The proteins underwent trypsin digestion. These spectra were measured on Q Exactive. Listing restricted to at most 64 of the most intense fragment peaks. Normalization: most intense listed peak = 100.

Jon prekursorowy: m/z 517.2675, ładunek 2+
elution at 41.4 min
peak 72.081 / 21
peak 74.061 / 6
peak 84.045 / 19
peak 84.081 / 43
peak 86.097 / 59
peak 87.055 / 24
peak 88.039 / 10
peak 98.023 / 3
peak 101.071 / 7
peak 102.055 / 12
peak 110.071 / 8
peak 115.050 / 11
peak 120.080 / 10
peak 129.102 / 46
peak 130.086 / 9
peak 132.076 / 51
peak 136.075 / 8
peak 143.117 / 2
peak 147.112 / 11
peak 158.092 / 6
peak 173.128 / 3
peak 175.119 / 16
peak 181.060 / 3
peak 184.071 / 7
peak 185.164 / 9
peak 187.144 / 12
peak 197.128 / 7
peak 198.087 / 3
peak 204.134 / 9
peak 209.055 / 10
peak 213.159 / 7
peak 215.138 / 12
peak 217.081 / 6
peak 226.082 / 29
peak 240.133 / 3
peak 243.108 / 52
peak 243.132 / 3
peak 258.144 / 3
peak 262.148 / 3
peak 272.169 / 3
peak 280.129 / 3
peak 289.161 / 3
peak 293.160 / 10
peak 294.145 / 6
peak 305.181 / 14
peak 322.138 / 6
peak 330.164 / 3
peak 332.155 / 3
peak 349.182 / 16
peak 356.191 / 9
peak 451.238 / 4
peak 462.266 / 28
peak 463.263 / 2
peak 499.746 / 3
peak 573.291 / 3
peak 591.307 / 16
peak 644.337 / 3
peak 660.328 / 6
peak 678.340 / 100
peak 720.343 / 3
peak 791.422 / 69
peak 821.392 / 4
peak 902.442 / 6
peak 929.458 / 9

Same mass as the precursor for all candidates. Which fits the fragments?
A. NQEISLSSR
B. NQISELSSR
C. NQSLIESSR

NQISELSSR, option B.

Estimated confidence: 0.99
Matched peaks: 84.045 is imm E-H2O | 86.097 is imm L/I | 87.055 is a1 | 101.071 is imm Q | 102.055 is imm E | 158.092 is y1-NH3 | 175.119 is y1 | 215.138 is int. EL-CO | 217.081 is int. SE | 226.082 is b2-NH3 | 243.108 is b2 | 243.132 is int. EL | 262.148 is y2 | 330.164 is int. ISE | 332.155 is y3-NH3 | 349.182 is y3 | 356.191 is b3 | 451.238 is y8-H2O^2 | 462.266 is y4 | 573.291 is y5-H2O | 591.307 is y5 | 660.328 is y6-H2O | 678.340 is y6 | 791.422 is y7